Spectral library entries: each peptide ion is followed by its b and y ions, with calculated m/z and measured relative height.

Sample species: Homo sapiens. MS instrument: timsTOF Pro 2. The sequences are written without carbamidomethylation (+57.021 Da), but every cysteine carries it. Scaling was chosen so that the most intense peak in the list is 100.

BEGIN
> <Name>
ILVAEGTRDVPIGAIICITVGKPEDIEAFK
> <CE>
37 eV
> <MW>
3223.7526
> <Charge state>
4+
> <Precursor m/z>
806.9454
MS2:
227.175; 74 [b2] / 294.181; 51 [y2] / 326.244; 58 [b3] / 397.281; 52 [b4] / 426.211; 31 [y7 2+] /
478.264; 60 [b9 2+] / 494.261; 34 [y4] / 526.324; 40 [b5] / 527.798; 100 [b10 2+] / 538.785; 34 [y9 2+] /
567.295; 65 [y10 2+] / 576.325; 72 [b11 2+] / 607.345; 42 [y5] / 616.830; 47 [y11 2+] / 661.377; 77 [b13 2+] /
696.896; 40 [b14 2+] / 722.372; 42 [y6] / 723.896; 51 [y13 2+] / 753.438; 61 [b15 2+] / 803.911; 63 [y14 2+] /
809.980; 52 [b16 2+] / 851.415; 47 [y7] / 860.453; 94 [y15 2+] / 916.995; 26 [y16 2+] / 948.467; 68 [y8] /
952.514; 50 [y17 2+] / 955.521; 46 [b9] / 981.024; 89 [y18 2+] / 1037.566; 37 [y19 2+] / 1054.589; 60 [b10] /
1076.562; 5 [y9] / 1086.093; 46 [y20 2+] / 1133.584; 37 [y10] / 1232.652; 34 [y11] / 1264.726; 16 [b12] /
1309.715; 21 [b25 2+] / 1333.700; 51 [y12] / 1392.785; 8 [b14] / 1499.800; 35 [y28 2+] / 1505.869; 28 [b15] /
1606.815; 5 [y14]
END

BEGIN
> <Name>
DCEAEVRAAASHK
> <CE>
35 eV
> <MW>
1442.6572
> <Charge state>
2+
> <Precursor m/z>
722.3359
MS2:
605.187; 86 [b5] / 1039.564; 100 [y10] / 1073.468; 80 [b10] / 1160.500; 79 [b11] / 1328.638; 11 [y12]
END

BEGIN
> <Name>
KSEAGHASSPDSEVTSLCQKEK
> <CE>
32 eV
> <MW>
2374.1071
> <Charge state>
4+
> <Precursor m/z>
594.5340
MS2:
276.155; 28 [y2] / 305.651; 72 [b6 2+] / 341.169; 100 [b7 2+] / 404.250; 32 [y3] / 428.201; 55 [b9 2+] /
446.731; 39 [y7 2+] / 473.235; 19 [b5] / 497.255; 55 [y8 2+] / 532.309; 31 [y4] / 534.241; 49 [b11 2+] /
546.790; 41 [y9 2+] / 577.757; 56 [b12 2+] / 610.294; 54 [b6] / 611.311; 18 [y10 2+] / 642.279; 63 [b13 2+] /
654.827; 52 [y11 2+] / 681.331; 50 [b7] / 691.813; 51 [b14 2+] / 692.340; 60 [y5] / 712.340; 55 [y12 2+] /
742.337; 44 [b15 2+] / 760.867; 45 [y13 2+] / 785.853; 43 [b16 2+] / 804.383; 38 [y14 2+] / 805.424; 79 [y6] /
842.395; 46 [b17 2+] / 847.899; 34 [y15 2+] / 855.396; 43 [b9] / 883.417; 41 [y16 2+] / 892.456; 57 [y7] /
922.410; 26 [b18 2+] / 993.503; 71 [y8] / 1015.976; 28 [y19 2+] / 1067.475; 15 [b11] / 1092.572; 30 [y9] /
1154.507; 45 [b12] / 1221.614; 40 [y10] / 1283.550; 20 [b13] / 1308.646; 11 [y11] / 1520.726; 28 [y13]
END

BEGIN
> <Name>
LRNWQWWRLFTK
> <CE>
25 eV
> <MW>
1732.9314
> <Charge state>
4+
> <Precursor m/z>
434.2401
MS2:
270.192; 34 [b2] / 384.235; 48 [b3] / 395.229; 61 [y3] / 425.750; 100 [y6 2+] / 508.313; 47 [y4] /
570.315; 44 [b4] / 664.414; 42 [y5] / 698.373; 44 [b5] / 850.493; 36 [y6] / 884.453; 31 [b6] /
1036.573; 46 [y7]
END

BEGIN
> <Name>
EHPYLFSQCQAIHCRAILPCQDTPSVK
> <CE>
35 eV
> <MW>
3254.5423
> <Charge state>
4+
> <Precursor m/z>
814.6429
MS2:
267.109; 100 [b2] / 430.266; 50 [y4] / 531.314; 87 [y5] / 646.341; 49 [y6] / 681.301; 87 [b11 2+] /
742.898; 46 [y13 2+] / 774.399; 64 [y7] / 787.377; 56 [b6] / 822.913; 32 [y14 2+] / 947.985; 64 [y16 2+] /
983.503; 42 [y17 2+] / 1031.483; 99 [y9] / 1047.533; 20 [y18 2+] / 1056.499; 65 [b17 2+] / 1235.093; 49 [y21 2+] /
1241.583; 71 [b20 2+] / 1365.170; 53 [y23 2+]
END

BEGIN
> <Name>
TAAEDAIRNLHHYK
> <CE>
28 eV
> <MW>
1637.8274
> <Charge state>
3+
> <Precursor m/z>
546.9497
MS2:
244.129; 5 [b3] / 310.176; 6 [y2] / 414.714; 10 [b8 2+] / 447.235; 6 [y3] / 488.199; 7 [b5] /
540.807; 6 [y8 2+] / 576.325; 11 [y9 2+] / 584.294; 4 [y4] / 633.839; 20 [y10 2+] / 665.337; 6 [b12 2+] /
698.360; 29 [y11 2+] / 733.879; 100 [y12 2+] / 746.868; 5 [b13 2+] / 769.397; 21 [y13 2+] / 811.421; 3 [y6] /
942.464; 3 [b9] / 967.522; 1 [y7] / 1080.606; 2 [y8] / 1151.643; 3 [y9] / 1192.607; 2 [b11]
END